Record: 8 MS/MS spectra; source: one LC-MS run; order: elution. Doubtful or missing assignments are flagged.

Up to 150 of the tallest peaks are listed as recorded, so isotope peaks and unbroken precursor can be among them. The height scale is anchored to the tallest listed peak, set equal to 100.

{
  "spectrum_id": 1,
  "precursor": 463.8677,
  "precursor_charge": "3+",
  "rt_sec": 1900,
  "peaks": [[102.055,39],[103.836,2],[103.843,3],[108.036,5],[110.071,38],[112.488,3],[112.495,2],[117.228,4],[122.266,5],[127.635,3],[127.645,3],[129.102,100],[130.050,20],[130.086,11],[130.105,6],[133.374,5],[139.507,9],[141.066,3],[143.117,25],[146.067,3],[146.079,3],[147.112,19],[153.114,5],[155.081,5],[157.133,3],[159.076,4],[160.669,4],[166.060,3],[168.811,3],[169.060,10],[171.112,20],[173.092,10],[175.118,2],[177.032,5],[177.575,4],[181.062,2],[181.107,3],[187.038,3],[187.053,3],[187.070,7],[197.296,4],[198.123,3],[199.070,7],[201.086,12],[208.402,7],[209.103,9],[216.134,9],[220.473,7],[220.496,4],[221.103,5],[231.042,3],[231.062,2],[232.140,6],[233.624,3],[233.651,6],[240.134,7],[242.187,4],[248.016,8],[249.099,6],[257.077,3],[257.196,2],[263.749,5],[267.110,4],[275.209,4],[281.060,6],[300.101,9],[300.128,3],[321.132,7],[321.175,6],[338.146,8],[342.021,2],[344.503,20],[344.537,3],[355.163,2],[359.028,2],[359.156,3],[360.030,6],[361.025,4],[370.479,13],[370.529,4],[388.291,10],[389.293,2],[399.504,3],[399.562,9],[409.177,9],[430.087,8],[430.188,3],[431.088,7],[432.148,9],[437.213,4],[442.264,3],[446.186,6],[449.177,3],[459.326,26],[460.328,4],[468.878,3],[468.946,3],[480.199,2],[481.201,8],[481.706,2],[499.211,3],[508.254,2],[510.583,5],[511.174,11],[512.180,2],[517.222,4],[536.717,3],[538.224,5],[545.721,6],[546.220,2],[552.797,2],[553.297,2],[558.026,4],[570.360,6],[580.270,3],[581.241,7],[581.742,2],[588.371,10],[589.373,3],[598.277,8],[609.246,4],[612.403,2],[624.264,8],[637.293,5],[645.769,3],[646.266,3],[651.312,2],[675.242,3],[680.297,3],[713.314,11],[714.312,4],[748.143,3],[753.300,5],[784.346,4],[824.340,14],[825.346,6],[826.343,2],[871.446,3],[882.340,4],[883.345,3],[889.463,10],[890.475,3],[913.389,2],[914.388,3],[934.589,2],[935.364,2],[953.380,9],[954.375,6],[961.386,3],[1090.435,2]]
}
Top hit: VAEHAEIC[Glutathione]GR
Probability: 0.40
Precursor neutral mass: 1388.581 Da
Peaks accounted for: 175.118 = y_1, 232.140 = y_2, 753.300 = y_4, 882.340 = y_5, 953.380 = y_6, 1090.435 = y_7, 545.721 = y_7^2+, 171.112 = b_2, 437.213 = b_4, 508.254 = b_5, 637.293 = b_6, 935.364 = y_6-H2O, 536.717 = y_7-H2O^2+, 143.117 = a_2, 102.055 = immonium E, 110.071 = immonium H, 546.220 = y_7^2+ isotope, 883.345 = y_5 isotope, 954.375 = y_6 isotope

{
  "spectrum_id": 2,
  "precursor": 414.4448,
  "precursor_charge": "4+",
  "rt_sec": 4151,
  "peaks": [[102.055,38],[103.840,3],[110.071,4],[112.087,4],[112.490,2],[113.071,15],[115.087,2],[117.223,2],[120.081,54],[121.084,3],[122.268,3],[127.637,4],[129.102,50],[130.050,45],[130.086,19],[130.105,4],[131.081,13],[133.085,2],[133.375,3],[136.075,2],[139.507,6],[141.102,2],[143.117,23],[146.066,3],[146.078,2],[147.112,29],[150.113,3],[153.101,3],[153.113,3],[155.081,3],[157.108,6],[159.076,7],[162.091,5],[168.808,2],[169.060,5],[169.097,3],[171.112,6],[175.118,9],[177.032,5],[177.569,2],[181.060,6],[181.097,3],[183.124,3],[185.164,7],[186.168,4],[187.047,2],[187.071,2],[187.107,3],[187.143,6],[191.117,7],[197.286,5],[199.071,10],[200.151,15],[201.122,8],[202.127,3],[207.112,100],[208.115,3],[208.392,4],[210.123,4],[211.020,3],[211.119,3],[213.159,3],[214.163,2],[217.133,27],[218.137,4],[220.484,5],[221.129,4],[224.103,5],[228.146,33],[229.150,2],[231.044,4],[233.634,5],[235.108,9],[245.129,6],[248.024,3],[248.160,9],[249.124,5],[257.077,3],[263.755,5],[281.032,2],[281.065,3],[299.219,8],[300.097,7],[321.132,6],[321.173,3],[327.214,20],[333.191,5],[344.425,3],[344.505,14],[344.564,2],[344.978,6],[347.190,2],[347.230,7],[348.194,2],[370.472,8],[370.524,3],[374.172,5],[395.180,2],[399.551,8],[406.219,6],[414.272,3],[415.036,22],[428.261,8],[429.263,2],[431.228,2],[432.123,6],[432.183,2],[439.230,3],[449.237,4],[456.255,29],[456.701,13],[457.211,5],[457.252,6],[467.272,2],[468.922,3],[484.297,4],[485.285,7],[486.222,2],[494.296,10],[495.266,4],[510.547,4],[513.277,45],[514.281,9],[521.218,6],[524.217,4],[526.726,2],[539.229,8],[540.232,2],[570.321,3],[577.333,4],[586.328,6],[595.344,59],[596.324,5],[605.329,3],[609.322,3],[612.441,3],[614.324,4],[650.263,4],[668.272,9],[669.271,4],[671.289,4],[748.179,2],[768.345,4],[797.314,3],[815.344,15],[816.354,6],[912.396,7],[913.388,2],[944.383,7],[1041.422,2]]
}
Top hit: RAVEGTPFEC[Glutathione]LK
Probability: 0.85
Backbone bonds with an ion: 9 of 11
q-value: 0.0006
Protein: Large ribosomal subunit protein uL10 (rplJ, P0A7J5)
Precursor neutral mass: 1653.750 Da
Order not fixed by the main ion series: R1-A2, C10-L11
Peaks accounted for: 147.112 = y_1, 668.272 = y_3, 797.314 = y_4, 944.383 = y_5, 521.218 = y_6^2+, 228.146 = b_2, 327.214 = b_3, 456.255 = b_4, 513.277 = b_5, 614.324 = b_6, 129.102 = y_1-H2O, 130.086 = y_1-NH3, 650.263 = y_3-H2O, 211.119 = b_2-NH3, 439.230 = b_4-NH3, 495.266 = b_5-H2O, 347.190 = b_7-H2O^2+, 200.151 = a_2, 299.219 = a_3, 428.261 = a_4, 485.285 = a_5, 586.328 = a_6, 374.172 = int(PFE), 102.055 = immonium E, 112.087 = immonium R-NH3, 120.081 = immonium F, 121.084 = immonium F isotope, 130.105 = y_1-H2O isotope, 229.150 = b_2 isotope, 429.263 = a_4 isotope, 514.281 = b_5 isotope, 669.271 = y_3 isotope

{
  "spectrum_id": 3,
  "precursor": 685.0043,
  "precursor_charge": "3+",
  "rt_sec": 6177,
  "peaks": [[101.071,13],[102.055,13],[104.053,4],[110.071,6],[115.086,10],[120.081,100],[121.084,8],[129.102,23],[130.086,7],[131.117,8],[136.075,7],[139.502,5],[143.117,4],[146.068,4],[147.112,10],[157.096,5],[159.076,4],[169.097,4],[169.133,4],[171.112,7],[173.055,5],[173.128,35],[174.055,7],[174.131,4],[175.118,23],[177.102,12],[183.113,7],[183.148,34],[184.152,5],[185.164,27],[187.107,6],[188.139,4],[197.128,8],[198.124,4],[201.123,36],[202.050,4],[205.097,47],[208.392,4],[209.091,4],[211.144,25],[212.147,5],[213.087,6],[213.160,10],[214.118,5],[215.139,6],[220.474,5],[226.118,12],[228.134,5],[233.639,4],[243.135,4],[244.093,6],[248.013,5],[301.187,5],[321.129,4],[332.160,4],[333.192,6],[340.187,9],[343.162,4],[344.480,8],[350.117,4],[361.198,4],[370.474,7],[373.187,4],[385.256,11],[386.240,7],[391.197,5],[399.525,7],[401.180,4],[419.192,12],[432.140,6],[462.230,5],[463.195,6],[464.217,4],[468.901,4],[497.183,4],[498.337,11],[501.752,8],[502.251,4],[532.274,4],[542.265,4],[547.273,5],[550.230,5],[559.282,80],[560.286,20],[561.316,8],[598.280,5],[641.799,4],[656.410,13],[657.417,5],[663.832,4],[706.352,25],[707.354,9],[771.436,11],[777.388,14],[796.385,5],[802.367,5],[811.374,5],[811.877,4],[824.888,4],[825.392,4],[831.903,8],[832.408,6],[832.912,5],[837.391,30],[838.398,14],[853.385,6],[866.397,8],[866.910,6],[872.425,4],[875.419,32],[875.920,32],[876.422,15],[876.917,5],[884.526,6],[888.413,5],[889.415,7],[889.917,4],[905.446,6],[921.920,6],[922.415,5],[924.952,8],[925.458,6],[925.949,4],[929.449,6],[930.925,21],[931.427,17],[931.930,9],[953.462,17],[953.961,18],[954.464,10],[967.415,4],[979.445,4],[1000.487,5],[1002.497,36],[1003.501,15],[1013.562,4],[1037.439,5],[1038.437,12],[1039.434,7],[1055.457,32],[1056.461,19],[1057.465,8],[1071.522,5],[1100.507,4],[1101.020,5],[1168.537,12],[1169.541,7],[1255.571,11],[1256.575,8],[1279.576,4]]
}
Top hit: no confident match
Precursor neutral mass: 2051.991 Da

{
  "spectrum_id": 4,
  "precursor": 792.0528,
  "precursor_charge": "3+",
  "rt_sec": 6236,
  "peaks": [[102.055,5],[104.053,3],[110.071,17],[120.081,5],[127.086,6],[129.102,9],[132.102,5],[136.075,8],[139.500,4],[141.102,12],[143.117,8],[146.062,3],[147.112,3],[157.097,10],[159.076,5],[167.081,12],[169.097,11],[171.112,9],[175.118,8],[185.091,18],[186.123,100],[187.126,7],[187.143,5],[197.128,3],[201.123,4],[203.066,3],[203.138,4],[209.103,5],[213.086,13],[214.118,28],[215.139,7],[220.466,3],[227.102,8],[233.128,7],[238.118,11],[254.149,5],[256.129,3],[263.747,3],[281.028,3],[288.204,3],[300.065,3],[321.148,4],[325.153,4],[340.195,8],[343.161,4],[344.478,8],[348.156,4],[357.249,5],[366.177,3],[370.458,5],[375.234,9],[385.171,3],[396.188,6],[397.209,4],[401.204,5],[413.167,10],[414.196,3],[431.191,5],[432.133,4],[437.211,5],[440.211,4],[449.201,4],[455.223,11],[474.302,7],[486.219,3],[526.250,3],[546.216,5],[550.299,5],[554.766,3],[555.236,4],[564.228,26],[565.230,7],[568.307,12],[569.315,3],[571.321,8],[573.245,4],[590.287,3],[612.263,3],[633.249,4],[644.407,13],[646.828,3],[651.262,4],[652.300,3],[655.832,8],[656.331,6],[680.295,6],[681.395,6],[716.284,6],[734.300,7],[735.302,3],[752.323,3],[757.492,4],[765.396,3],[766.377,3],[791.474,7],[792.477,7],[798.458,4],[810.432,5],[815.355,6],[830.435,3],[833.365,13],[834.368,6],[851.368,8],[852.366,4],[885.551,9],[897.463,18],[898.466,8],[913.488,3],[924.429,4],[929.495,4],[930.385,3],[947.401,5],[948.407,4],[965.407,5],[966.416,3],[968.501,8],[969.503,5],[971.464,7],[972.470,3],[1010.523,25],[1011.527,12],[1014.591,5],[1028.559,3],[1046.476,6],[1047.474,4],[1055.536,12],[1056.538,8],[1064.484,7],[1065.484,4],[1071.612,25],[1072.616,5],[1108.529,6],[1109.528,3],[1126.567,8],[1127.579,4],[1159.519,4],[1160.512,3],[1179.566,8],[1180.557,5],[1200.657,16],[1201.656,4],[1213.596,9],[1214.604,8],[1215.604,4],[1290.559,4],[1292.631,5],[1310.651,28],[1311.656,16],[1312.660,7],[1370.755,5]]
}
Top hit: NVPYSTDSTVPSASASELIDHAL
Probability: 0.99
Backbone bonds with an ion: 15 of 22
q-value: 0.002
Protein: Glycerol-3-phosphate acyltransferase (plsB, P58130)
Precursor neutral mass: 2373.137 Da
Specificity: one end was not made by the enzyme
Order not fixed by the main ion series: N1-V2, P3-T9
Peaks accounted for: 132.102 = y_1, 203.138 = y_2, 340.195 = y_3, 455.223 = y_4, 568.307 = y_5, 681.395 = y_6, 810.432 = y_7, 897.463 = y_8, 968.501 = y_9, 1055.536 = y_10, 1126.567 = y_11, 1213.596 = y_12, 1310.651 = y_13, 655.832 = y_13^2+, 214.118 = b_2, 965.407 = b_9, 1064.484 = b_10, 437.211 = y_4-H2O, 550.299 = y_5-H2O, 1292.631 = y_13-H2O, 646.828 = y_13-H2O^2+, 947.401 = b_9-H2O, 1046.476 = b_10-H2O, 186.123 = a_2, 238.118 = int(PSA-H2O), 256.129 = int(PSA), 343.161 = int(PSAS), 348.156 = int(PYS), 366.177 = int(IDH), 401.204 = int(ASEL), 414.196 = int(PSASA), 449.201 = int(PYST), 564.228 = int(PYSTD), 651.262 = int(PYSTDS), 102.055 = immonium E, 110.071 = immonium H, 136.075 = immonium Y, 187.126 = a_2 isotope, 565.230 = int(PYSTD) isotope, 569.315 = y_5 isotope, 656.331 = y_13^2+ isotope, 898.466 = y_8 isotope, 948.407 = b_9-H2O isotope, 966.416 = b_9 isotope, 969.503 = y_9 isotope, 1047.474 = b_10-H2O isotope, 1056.538 = y_10 isotope, 1065.484 = b_10 isotope, 1127.579 = y_11 isotope, 1214.604 = y_12 isotope, 1215.604 = y_12 2nd isotope, 1311.656 = y_13 isotope, 1312.660 = y_13 2nd isotope

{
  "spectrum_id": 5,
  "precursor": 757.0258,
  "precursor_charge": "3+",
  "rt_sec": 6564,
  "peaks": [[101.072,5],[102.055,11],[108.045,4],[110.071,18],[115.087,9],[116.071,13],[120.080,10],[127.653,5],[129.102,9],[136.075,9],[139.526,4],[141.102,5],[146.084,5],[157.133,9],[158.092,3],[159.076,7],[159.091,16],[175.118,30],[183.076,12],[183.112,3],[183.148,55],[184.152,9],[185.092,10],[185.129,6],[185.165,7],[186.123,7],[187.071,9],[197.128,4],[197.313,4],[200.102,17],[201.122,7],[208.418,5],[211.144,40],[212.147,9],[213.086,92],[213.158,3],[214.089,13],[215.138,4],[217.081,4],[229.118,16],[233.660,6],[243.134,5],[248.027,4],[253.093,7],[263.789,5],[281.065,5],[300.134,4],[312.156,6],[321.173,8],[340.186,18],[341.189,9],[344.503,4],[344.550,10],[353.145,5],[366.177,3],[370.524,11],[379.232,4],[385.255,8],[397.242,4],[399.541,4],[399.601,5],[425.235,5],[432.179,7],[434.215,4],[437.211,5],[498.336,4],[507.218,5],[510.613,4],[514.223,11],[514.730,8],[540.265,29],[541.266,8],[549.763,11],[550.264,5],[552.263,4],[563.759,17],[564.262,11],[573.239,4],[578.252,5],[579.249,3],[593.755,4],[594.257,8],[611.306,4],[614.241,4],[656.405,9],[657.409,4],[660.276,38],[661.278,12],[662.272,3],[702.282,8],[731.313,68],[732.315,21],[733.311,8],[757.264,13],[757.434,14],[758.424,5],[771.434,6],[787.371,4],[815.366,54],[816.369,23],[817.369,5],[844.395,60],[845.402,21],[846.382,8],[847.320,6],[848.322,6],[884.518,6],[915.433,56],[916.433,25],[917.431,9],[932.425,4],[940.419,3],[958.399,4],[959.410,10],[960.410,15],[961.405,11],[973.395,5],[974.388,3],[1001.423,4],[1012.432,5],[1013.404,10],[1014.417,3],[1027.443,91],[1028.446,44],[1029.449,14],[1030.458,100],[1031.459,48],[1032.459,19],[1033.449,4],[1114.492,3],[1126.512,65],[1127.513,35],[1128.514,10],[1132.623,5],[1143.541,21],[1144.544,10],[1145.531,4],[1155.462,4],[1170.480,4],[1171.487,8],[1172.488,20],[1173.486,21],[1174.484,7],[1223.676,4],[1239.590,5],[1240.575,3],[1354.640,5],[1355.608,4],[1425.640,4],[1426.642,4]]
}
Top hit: WDRDELPDVIDALAN[Ammonia-loss]EMQR
Probability: 0.70
Precursor neutral mass: 2268.056 Da
Peaks accounted for: 175.118 = y_1, 434.215 = y_3, 660.276 = y_5, 731.313 = y_6, 844.395 = y_7, 915.433 = y_8, 1030.458 = y_9, 1143.541 = y_10, 573.239 = b_4, 702.282 = b_5, 815.366 = b_6, 1027.443 = b_8, 514.223 = b_8^2+, 1126.512 = b_9, 563.759 = b_9^2+, 1239.590 = b_10, 158.092 = y_1-NH3, 507.218 = y_9-NH3^2+, 787.371 = a_6, 157.133 = int(AL-CO), 159.076 = int(DA-CO), 183.148 = int(LP-CO), 185.092 = int(PD-CO), 185.129 = int(AL), 185.165 = int(VI-CO), 187.071 = int(DA), 201.122 = int(ID-CO), 211.144 = int(LP), 213.086 = int(PD), 213.158 = int(VI), 215.138 = int(EL-CO), 229.118 = int(ID), 243.134 = int(EL), 312.156 = int(PDV), 340.186 = int(ELP), 425.235 = int(LPDV), 540.265 = int(PDVID), 101.072 = immonium Q, 102.055 = immonium E, 159.091 = immonium W, 184.152 = int(LP-CO) isotope, 212.147 = int(LP) isotope, 214.089 = int(PD) isotope, 341.189 = int(ELP) isotope, 541.266 = int(PDVID) isotope, 564.262 = b_9^2+ isotope, 661.278 = y_5 isotope, 732.315 = y_6 isotope, 816.369 = b_6 isotope, 817.369 = b_6 2nd isotope, 845.402 = y_7 isotope, 916.433 = y_8 isotope, 917.431 = y_8 2nd isotope, 1028.446 = b_8 isotope, 1029.449 = b_8 2nd isotope, 1031.459 = y_9 isotope, 1032.459 = y_9 2nd isotope, 1127.513 = b_9 isotope, 1128.514 = b_9 2nd isotope, 1144.544 = y_10 isotope

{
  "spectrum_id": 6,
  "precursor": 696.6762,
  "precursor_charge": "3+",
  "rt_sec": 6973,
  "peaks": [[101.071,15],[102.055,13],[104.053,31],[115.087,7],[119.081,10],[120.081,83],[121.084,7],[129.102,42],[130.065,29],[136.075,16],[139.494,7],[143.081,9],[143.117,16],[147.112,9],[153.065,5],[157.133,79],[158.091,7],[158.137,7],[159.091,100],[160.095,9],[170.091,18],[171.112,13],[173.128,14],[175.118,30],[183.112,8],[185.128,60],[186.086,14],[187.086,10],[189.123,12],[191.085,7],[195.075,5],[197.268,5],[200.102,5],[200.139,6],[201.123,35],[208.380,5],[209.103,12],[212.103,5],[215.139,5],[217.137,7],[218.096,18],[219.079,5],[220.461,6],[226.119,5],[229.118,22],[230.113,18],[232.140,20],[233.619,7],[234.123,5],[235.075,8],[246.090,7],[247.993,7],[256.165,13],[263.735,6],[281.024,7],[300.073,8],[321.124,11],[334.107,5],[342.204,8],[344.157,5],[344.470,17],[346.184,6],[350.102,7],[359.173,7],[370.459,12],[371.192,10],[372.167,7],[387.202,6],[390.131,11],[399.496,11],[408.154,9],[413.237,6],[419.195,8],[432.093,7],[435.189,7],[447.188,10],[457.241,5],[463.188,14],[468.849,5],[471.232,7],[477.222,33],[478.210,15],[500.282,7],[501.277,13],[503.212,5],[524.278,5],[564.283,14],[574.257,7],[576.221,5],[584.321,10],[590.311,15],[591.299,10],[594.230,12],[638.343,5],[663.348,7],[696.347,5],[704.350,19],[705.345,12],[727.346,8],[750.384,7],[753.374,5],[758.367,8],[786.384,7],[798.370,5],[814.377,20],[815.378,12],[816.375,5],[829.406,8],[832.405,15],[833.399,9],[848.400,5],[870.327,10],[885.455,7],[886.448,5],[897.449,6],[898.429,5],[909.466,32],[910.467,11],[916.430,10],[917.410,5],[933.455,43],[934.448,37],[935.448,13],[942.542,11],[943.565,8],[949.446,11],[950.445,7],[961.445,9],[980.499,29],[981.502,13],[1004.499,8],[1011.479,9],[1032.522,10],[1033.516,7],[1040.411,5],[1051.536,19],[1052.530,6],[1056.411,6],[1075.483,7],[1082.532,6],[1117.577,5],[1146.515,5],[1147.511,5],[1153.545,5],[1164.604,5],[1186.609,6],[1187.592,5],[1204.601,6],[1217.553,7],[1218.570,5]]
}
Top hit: AIALMEEIAANFSYEM[Oxidation]IR
Probability: 0.99
Backbone bonds with an ion: 12 of 17
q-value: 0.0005
Protein: Glycerol-3-phosphate acyltransferase (plsB, P58130)
Precursor neutral mass: 2087.007 Da
Specificity: one end was not made by the enzyme
Order not fixed by the main ion series: A1-I2, L4-M5, E15-I17
Peaks accounted for: 175.118 = y_1, 564.283 = y_4, 727.346 = y_5, 814.377 = y_6, 961.445 = y_7, 1075.483 = y_8, 1146.515 = y_9, 1217.553 = y_10, 185.128 = b_2, 256.165 = b_3, 500.282 = b_5, 758.367 = b_7, 158.091 = y_1-NH3, 663.348 = y_5-CH4SO, 897.449 = y_7-CH4SO, 157.133 = a_2, 390.131 = int(MEE), 503.212 = int(LMEE), 102.055 = immonium E, 104.053 = immonium M, 120.081 = immonium F, 136.075 = immonium Y, 121.084 = immonium F isotope, 158.137 = a_2 isotope, 815.378 = y_6 isotope, 816.375 = y_6 2nd isotope, 1147.511 = y_9 isotope

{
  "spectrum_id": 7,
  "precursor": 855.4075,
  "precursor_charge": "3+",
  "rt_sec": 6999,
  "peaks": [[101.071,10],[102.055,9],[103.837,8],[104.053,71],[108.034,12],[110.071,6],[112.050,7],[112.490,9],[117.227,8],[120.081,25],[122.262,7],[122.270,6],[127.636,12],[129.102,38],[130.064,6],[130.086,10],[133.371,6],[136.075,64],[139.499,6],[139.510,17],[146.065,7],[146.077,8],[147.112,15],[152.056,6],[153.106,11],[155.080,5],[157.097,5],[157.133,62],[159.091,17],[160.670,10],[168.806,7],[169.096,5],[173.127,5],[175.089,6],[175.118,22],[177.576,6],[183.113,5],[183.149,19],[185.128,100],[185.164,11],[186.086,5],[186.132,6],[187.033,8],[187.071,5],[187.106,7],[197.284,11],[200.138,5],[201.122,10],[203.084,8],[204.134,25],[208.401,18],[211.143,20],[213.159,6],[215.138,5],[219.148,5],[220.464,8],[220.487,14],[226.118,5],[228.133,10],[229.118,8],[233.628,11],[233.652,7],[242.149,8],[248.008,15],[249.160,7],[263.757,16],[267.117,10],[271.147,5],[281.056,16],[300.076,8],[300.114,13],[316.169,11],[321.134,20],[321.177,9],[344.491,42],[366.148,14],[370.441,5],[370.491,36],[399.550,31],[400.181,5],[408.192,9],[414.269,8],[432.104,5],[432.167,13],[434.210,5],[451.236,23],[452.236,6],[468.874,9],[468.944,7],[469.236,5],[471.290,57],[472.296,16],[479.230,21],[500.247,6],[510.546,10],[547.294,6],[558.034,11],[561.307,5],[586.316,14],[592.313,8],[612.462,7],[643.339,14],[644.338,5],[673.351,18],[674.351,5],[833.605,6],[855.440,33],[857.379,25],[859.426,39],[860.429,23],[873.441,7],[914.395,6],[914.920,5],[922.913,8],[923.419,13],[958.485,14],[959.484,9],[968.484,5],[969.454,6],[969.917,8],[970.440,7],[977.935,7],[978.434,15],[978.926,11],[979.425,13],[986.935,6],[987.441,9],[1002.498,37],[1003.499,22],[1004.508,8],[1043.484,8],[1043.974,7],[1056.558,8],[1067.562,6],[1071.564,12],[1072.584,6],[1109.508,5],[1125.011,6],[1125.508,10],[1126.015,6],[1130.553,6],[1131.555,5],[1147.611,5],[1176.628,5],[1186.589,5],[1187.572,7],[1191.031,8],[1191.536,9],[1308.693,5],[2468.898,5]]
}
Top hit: LAMYIQGVDSVYDLVWSDGPLGK + a calcium ion in place of two protons (+37.947 Da) (site open)
Probability: 0.90
Protein: Glycine--tRNA ligase alpha subunit (glyQ, P67026)
Precursor neutral mass: 2563.201 Da
Peaks accounted for: 147.112 = y_1, 204.134 = y_2, 414.269 = y_4, 471.290 = y_5, 586.316 = y_6, 673.351 = y_7, 859.426 = y_8, 958.485 = y_9, 1071.564 = y_10, 1186.589 = y_11, 922.913 = y_17^2+, 986.935 = y_18^2+, 1043.484 = y_19^2+, 1125.011 = y_20^2+, 185.128 = b_2, 316.169 = b_3, 479.230 = b_4, 592.313 = b_5, 129.102 = y_1-H2O, 130.086 = y_1-NH3, 187.106 = y_2-NH3, 914.395 = y_17-NH3^2+, 977.935 = y_18-H2O^2+, 978.434 = y_18-NH3^2+, 157.133 = a_2, 451.236 = a_4, 155.080 = int(GP), 157.097 = int(GV), 175.089 = int(AM-CO), 183.149 = int(PL-CO), 185.164 = int(LV-CO), 186.086 = int(QG), 201.122 = int(DL-CO), 203.084 = int(AM), 211.143 = int(PL), 213.159 = int(LV), 229.118 = int(DL), 242.149 = int(IQ), 366.148 = int(AMY), 408.192 = int(MYI), 101.071 = immonium Q, 104.053 = immonium M, 136.075 = immonium Y, 159.091 = immonium W, 186.132 = b_2 isotope, 452.236 = a_4 isotope, 472.296 = y_5 isotope, 674.351 = y_7 isotope, 860.429 = y_8 isotope, 923.419 = y_17^2+ isotope, 959.484 = y_9 isotope, 987.441 = y_18^2+ isotope, 1125.508 = y_20^2+ isotope, 1126.015 = y_20^2+ 2nd isotope

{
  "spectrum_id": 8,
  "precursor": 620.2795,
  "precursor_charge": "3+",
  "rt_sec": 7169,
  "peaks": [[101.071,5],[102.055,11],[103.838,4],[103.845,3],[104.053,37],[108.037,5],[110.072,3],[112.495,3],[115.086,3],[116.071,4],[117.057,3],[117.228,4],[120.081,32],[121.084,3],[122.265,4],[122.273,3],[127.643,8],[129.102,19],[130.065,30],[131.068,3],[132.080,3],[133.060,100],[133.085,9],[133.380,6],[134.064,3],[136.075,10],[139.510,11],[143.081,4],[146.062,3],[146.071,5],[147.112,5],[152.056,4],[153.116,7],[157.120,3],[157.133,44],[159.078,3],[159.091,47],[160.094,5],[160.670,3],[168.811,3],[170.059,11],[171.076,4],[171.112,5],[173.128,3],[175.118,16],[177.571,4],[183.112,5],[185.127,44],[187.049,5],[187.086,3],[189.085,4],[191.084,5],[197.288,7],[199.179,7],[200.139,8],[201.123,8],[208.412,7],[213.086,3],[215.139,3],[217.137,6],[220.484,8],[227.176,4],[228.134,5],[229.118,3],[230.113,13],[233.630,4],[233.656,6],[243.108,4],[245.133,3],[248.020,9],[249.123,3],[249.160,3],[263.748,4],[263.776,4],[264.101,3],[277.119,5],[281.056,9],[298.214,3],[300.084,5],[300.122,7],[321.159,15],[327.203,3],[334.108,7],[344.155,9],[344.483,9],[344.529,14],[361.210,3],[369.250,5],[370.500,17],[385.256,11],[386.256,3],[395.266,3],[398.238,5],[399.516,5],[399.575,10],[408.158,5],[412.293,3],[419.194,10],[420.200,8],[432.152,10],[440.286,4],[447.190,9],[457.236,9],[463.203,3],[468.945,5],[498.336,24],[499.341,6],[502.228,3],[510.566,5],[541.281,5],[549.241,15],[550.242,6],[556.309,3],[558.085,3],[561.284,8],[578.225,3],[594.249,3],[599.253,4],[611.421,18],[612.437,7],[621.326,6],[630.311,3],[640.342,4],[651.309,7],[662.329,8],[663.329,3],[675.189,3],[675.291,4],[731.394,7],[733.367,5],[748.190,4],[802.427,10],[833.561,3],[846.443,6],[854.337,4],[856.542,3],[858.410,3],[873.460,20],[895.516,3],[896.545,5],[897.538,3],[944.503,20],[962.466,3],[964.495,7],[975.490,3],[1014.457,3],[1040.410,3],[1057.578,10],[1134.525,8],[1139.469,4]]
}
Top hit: MSDIMFEWVTQNIMN
Probability: 0.95
Backbone bonds with an ion: 9 of 14
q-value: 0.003
Protein: CDP-diacylglycerol--serine O-phosphatidyltransferase PssA (pssA, P23830)
Precursor neutral mass: 1857.817 Da
Specificity: one end was not made by the enzyme
Order not fixed by the main ion series: M1-D3, T10-I13
Peaks accounted for: 133.060 = y_1, 264.101 = y_2, 1134.525 = y_9, 334.108 = b_3, 447.190 = b_4, 578.225 = b_5, 854.337 = b_7, 1040.410 = b_8, 1139.469 = b_9, 191.084 = a_2, 419.194 = a_4, 344.155 = int(TQN), 408.158 = int(MFE), 457.236 = int(TQNI), 101.071 = immonium Q, 102.055 = immonium E, 104.053 = immonium M, 120.081 = immonium F, 159.091 = immonium W, 121.084 = immonium F isotope, 134.064 = y_1 isotope, 160.094 = immonium W isotope

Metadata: Sample details: material: cell-free expression reaction (PURE system); time: 16 h at 37 °C; extract: tryptic digest. Proteolysis was carried out with trypsin. Source instrument: Q Exactive.